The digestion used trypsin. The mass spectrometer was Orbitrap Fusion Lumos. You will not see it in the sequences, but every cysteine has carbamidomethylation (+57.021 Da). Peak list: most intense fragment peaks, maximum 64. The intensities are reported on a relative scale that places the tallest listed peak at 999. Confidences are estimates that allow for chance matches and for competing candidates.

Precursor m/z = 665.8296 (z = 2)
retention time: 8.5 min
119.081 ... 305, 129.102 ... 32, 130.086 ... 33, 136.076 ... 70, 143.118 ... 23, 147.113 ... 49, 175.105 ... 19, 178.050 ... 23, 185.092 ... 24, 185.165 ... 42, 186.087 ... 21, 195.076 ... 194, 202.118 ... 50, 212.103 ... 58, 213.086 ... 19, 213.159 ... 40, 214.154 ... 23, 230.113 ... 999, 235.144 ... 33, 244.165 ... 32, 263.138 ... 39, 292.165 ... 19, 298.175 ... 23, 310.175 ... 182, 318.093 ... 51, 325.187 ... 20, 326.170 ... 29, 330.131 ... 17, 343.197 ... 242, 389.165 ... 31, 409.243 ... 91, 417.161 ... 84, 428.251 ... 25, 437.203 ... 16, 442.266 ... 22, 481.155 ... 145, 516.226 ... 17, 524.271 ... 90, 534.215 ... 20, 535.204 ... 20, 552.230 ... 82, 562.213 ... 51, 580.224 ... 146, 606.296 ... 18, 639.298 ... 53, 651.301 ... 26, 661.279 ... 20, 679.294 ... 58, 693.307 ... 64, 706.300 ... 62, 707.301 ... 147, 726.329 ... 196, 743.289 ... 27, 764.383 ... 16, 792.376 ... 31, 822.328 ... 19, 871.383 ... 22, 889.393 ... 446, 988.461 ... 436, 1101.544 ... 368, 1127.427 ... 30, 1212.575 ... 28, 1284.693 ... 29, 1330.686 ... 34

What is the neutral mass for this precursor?
Multiplying (m/z − 1.00728) by 2 gives a neutral mass of 1329.645 Da.

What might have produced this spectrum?
TQIVYSDDVYK - near certain

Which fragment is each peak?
[(129.102, "y1-H2O"), (130.086, "y1-NH3"), (136.076, "imm. Y"), (147.113, "y1"), (185.165, "internal IV-CO"), (202.118, "a2"), (212.103, "b2-H2O"), (213.086, "b2-NH3"), (213.159, "internal IV"), (230.113, "b2"), (235.144, "internal VY-CO"), (263.138, "internal VY"), (292.165, "y2-H2O"), (310.175, "y2"), (318.093, "internal SDD"), (325.187, "b3-H2O"), (326.170, "b3-NH3"), (330.131, "internal DDV"), (343.197, "b3"), (409.243, "y3"), (417.161, "internal SDDV"), (442.266, "b4"), (481.155, "internal YSDD"), (524.271, "y4"), (606.296, "y10-H2O++"), (639.298, "y5"), (726.329, "y6"), (871.383, "y7-H2O"), (889.393, "y7"), (988.461, "y8"), (1101.544, "y9"), (1212.575, "y10-NH3")]

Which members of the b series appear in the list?
b2, b3 and b4.

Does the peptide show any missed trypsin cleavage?
None.

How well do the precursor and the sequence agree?
That is an error of -0.5 ppm, since the calculated m/z is 665.8299.